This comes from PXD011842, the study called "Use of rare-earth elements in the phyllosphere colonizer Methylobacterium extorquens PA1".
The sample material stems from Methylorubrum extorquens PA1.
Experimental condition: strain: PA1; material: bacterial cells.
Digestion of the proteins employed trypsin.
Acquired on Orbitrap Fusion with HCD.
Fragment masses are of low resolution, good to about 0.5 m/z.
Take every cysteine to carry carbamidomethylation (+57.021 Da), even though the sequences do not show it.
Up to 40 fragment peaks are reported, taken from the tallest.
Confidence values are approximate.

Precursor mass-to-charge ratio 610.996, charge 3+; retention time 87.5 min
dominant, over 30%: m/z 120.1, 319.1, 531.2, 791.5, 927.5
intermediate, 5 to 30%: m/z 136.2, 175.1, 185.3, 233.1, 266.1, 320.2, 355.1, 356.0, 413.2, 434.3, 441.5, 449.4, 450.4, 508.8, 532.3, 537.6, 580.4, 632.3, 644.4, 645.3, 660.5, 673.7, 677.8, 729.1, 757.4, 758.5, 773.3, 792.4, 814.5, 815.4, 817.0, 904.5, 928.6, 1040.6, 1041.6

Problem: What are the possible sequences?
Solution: GDRISLDGLLFLPDGSR
Certainty: firm
Alternative assignments: none

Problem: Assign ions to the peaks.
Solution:
| m/z | ion |
|---|---|
| 175.1 | y1 |
| 319.1 | y3 |
| 434.3 | y4 |
| 531.2 | y5 |
| 266.1 | y5++ |
| 644.4 | y6 |
| 791.5 | y7 |
| 904.5 | y8 |
| 537.6 | y10++ |
| 757.4 | b7 |
| 814.5 | b8 |
| 927.5 | b9 |
| 1040.6 | b10 |
| 773.3 | y7-H2O |
| 120.1 | imm F |
| 532.3 | y5 isotope |
| 645.3 | y6 isotope |
| 792.4 | y7 isotope |
| 928.6 | b9 isotope |
| 1041.6 | b10 isotope |

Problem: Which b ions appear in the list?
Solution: b7, b8, b9 and b10.